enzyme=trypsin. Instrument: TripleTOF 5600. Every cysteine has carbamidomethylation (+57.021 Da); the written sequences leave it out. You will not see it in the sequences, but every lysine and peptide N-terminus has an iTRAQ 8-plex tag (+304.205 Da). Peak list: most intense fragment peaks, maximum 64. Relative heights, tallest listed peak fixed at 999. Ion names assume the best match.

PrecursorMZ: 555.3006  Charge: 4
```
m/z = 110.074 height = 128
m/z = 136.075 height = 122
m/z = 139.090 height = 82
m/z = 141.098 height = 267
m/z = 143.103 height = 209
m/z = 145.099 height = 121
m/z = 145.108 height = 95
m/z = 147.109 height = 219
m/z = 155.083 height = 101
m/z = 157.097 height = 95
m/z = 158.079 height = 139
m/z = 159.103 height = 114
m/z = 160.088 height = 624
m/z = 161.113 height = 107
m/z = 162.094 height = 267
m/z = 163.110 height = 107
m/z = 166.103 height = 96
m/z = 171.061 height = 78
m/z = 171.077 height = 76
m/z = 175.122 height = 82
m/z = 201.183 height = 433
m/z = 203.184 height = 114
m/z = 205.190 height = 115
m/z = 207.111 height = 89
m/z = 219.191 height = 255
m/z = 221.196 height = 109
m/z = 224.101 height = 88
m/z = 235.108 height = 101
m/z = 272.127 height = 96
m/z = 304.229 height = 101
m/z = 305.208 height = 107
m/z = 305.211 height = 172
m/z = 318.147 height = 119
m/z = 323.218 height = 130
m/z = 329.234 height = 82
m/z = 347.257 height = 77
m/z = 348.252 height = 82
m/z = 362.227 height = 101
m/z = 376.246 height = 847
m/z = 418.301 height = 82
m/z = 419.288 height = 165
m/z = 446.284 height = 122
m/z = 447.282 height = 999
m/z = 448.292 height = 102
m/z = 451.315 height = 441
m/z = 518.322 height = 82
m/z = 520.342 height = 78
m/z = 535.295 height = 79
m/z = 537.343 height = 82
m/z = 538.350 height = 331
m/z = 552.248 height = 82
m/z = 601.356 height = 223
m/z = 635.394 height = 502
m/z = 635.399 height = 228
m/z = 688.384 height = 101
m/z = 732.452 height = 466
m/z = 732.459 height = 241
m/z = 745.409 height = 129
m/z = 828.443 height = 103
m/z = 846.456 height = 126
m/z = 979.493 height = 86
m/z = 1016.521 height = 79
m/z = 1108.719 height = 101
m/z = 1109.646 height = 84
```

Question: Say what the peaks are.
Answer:
451.315,y1 +K
538.350,y2 +S
635.399,y3 +P
732.459,y4 +P
376.246,b1 +A
447.282,b2 +A
601.356,b4 +PG
688.384,b5 +S
745.409,b6 +G
846.456,b7 +T
520.342,y2-H2O
828.443,b7-H2O
1016.521,b9-H2O
348.252,a1
419.288,a2
305.211,tag ion

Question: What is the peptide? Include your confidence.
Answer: AAPGSGTSTFSFAPPSK
Conf.: firm, 99%

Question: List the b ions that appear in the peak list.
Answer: b1, b2, b4, b5, b6 and b7.

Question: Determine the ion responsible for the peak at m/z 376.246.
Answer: The signal at m/z 376.246 is annotated b1: the first residue (A), charge 1+.

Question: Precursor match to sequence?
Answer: Expected m/z 555.3046; deviation -7.1 ppm.